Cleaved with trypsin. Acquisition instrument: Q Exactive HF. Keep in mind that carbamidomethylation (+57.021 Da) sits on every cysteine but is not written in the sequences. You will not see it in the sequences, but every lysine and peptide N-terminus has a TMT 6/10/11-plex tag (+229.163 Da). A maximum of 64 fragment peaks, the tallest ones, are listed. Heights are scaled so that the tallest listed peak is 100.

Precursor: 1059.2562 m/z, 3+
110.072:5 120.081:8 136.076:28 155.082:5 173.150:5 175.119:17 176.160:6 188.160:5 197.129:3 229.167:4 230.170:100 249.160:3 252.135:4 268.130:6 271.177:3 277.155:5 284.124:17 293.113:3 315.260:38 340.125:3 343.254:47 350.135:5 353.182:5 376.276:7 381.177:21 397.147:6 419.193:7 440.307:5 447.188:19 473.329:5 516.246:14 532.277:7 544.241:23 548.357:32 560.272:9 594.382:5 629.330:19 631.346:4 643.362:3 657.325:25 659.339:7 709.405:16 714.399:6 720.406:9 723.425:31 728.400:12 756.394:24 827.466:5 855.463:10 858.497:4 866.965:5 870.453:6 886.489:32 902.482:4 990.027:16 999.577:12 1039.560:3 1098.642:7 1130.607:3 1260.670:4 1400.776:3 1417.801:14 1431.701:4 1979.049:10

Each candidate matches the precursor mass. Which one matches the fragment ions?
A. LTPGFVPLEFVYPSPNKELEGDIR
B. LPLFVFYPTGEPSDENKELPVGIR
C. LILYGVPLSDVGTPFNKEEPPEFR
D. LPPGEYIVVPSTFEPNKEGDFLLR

D

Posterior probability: 99%
Marked peaks: immonium F 120.081, immonium Y 136.076, int. PG 155.082, y1 175.119, int. VP 197.129, whole tag 230.170, int. YI-CO 249.160, int. PPG 252.135, y2-NH3 271.177, int. YI 277.155, int. PGE 284.124, int. EY 293.113, a1 315.260, b1 343.254, int. GEY 350.135, int. PPGE 381.177, b2 440.307, int. PGEY 447.188, int. PPGEY 544.241, y4 548.357, int. PGEYI 560.272, b4 594.382, int. PPGEYI 657.325, int. PGEYIV 659.339, y10^2+ 709.405, y6 720.406, b5 723.425, a6 858.497, int. PNKEGD 870.453, b6 886.489, y15^2+ 990.027, b7 999.577, y16^2+ 1039.560, b8 1098.642, y10-NH3 1400.776, y10 1417.801, y15 1979.049